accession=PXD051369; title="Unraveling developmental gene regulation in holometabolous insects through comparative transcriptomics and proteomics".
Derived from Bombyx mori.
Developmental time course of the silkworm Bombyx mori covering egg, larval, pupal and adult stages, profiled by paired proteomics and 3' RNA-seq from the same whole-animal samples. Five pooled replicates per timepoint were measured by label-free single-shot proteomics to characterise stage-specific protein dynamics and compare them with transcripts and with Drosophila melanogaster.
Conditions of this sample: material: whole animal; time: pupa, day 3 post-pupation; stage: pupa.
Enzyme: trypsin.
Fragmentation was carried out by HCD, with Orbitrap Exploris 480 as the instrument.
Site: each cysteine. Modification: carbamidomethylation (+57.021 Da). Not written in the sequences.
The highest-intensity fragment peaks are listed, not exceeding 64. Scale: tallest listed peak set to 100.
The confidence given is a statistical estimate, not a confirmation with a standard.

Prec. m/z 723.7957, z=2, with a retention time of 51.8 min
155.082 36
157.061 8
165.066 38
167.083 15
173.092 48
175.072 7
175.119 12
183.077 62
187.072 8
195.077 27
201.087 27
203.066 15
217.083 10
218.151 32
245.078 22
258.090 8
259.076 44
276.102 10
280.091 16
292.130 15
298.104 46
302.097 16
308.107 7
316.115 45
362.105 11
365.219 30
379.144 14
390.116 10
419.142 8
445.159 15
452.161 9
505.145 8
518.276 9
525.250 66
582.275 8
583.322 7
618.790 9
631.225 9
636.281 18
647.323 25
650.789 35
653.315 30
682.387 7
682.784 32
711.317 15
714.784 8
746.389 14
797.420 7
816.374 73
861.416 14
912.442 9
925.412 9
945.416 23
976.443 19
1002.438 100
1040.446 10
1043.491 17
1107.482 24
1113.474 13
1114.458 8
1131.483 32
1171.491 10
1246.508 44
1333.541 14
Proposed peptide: (ac)-ASDEGEYQCFAK - fairly high
Modifications: acetylation on the N-terminus
Monoisotopic mass: 1445.5769 Da
Error: -0.0 ppm
Bond coverage: 10 of 11
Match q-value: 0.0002
Peaks accounted for: y8+ (1002.438), y6+ (816.374), y4+ (525.250), b2-H2O+ (183.077), a2+ (173.092), b3-H2O+ (298.104), b3+ (316.115), y10+ (1246.508), y9+ (1131.483), y2+ (218.151), y3+ (365.219), y5+ (653.315), b2+ (201.087), y7+ (945.416), internal-DE (245.078), y5-NH3+ (636.281), internal-DEG (302.097), b4+ (445.159), internal-SD (203.066), internal-YQ (292.130), y11+ (1333.541), internal-CFA (379.144), y9-H2O+ (1113.474), internal-DE-CO (217.083), b6+ (631.225), internal-YQC (452.161), y9-NH3+ (1114.458), internal-EG (187.072), internal-CF (308.107), internal-SD-CO (175.072)